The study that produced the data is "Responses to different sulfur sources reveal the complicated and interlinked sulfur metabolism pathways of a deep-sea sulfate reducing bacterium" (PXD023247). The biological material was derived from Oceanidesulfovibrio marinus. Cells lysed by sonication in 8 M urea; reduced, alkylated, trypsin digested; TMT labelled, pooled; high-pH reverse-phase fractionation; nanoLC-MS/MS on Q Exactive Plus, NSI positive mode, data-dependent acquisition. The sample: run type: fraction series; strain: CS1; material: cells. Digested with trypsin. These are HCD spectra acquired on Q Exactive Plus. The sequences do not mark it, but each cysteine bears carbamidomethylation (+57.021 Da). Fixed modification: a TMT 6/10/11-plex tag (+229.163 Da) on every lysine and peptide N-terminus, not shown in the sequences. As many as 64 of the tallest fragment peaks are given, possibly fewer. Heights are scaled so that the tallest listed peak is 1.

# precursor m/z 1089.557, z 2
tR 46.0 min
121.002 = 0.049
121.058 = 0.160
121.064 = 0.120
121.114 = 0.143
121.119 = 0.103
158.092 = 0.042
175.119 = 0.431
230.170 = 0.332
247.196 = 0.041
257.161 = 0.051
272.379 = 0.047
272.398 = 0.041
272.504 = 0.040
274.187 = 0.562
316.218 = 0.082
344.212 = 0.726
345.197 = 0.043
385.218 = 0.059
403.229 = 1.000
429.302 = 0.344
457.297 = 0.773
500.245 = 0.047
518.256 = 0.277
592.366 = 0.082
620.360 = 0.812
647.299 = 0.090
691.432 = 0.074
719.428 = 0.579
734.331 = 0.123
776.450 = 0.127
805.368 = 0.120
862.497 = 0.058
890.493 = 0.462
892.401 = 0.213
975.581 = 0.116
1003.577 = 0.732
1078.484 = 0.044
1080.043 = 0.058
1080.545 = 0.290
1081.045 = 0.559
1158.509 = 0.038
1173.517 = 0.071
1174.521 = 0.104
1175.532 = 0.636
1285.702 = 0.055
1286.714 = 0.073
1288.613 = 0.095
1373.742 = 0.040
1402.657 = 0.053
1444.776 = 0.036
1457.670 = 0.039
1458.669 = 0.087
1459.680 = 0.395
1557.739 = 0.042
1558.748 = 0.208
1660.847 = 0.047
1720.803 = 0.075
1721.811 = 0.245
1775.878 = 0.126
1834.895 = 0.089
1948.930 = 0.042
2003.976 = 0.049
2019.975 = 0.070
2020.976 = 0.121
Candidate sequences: {"NIYVGNLPWSASEDEVR": "99%"}
Elemental formula: C94[13C]4H149N24[15N]O31 | Monoisotopic mass: 2177.0956 Da | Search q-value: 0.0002 | Protein match: RNA-binding protein (DQK91_13565, A0A6P1ZFQ6) | Location: 4-20 | Residues whose order the peaks leave open: none
Explained peaks: y3 (403.229) | b3 (620.360) | b2 (457.297) | b7 (1003.577) | b1 (344.212) | y10 (1175.532) | b4 (719.428) | y2 (274.187) | precursor-NH3++ (1081.045) | b6 (890.493) | y1 (175.119) | y13 (1459.680) | a2 (429.302) | tag ion (230.170) | precursor-H2O++ (1080.545) | y4 (518.256) | y15 (1721.811) | y8 (892.401) | y14 (1558.748) | b5 (776.450) | b14 (1775.878) | y6 (734.331) | y7 (805.368) | a7 (975.581) | y11 (1288.613) | y5 (647.299) | y16 (1834.895) | a3 (592.366) | a1 (316.218) | a4 (691.432) | b9 (1286.714) | y3-H2O (385.218) | a6 (862.497) | y12 (1402.657) | y2-NH3 (257.161) | b16 (2003.976) | b13 (1660.847) | y4-H2O (500.245) | y9 (1078.484) | y1-NH3 (158.092) | b10 (1373.742) | y10-NH3 (1158.509) | b11 (1444.776)